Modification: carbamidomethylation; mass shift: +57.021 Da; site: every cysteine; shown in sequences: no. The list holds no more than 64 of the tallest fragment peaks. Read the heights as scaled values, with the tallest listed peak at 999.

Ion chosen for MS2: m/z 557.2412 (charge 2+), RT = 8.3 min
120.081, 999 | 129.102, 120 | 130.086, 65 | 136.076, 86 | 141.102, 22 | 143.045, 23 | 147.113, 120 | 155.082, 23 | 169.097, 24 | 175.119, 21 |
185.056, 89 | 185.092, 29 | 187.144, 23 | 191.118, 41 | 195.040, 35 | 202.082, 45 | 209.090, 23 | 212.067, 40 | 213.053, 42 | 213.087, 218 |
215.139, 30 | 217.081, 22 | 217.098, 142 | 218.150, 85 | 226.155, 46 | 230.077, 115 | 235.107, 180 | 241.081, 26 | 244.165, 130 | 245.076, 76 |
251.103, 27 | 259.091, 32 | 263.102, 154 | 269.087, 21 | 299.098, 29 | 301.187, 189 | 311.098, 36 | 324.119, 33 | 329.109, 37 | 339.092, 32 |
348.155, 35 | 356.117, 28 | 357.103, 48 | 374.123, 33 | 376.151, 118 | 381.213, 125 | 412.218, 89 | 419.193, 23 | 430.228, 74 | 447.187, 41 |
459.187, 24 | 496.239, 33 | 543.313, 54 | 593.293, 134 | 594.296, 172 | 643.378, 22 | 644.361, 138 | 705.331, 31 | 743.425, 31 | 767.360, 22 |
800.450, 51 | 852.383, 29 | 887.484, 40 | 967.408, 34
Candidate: FDEEPDYAK
Certainty: probable
Runners-up: n/a
Molecular formula: C50H68N10O19
Theoretical neutral mass: 1112.4662 Da
Precursor mass error: +1.5 ppm
Neutral mass: 1112.468 Da
Residues whose order the peaks leave open: F1-D2
Annotation: y(1) +K at 147.113, y(2) +A at 218.150, y(3) +Y at 381.213, y(4) +D at 496.239, y(5) +P at 593.293, b(2) +FD at 263.102, y(1)-H2O at 129.102, y(1)-NH3 at 130.086, a(2) at 235.107, internal PDY at 376.151, internal PDYA at 447.187, immonium F at 120.081, immonium Y at 136.076

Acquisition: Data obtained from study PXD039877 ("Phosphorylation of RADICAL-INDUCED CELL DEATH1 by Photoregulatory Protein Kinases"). Sample source (organism): Arabidopsis thaliana. Sample conditions: material: recombinant GST-RCD1 protein; treatment: in vitro kinase assay with GST-PPK4; extract: TiO2 phosphopeptide enrichment. The enzyme used for digestion was trypsin. Acquisition details: instrument Q Exactive HF, fragmentation HCD.